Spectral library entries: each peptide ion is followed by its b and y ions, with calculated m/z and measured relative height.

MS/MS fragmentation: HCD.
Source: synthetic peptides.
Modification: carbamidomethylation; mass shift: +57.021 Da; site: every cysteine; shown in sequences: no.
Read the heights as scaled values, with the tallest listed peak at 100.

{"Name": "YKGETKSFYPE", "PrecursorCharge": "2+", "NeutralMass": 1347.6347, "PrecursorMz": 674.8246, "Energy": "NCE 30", "peak_mz": [245.11,292.17,408.18,478.23,552.77,579.28,593.29,601.30,707.37,770.37,794.40,871.42,941.47,1000.46,1057.48,1104.54], "relInt": [100,13,6,2,2,2,11,3,3,2,1,3,8,1,18,30], "label": ["y(2)","b(2)","y(3)","b(4)","b(9)^2+","b(5)","y(10)^2+","b(10)^2+","b(6)","y(6)","b(7)","y(7)","b(8)","y(8)","y(9)","b(9)"]}

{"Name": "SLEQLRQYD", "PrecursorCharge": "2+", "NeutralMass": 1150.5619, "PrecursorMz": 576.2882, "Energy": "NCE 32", "peak_mz": [134.04,201.12,297.11,330.17,458.22,581.27,694.35,727.41,822.41,855.47,951.45], "relInt": [9,37,8,8,4,29,31,9,51,20,100], "label": ["y(1)","b(2)","y(2)","b(3)","b(4)","y(4)","y(5)","b(6)","y(6)","b(7)","y(7)"]}

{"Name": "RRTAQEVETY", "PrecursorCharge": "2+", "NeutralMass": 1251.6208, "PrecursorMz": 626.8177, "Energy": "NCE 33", "peak_mz": [182.08,283.13,307.18,313.21,371.70,421.24,485.29,485.76,536.28,742.40,841.46,970.51], "relInt": [56,73,5,5,67,20,4,100,36,7,3,7], "label": ["y(1)","y(2)","b(5)^2+","b(2)","b(6)^2+","b(7)^2+","b(4)","b(8)^2+","b(9)^2+","b(6)","b(7)","b(8)"]}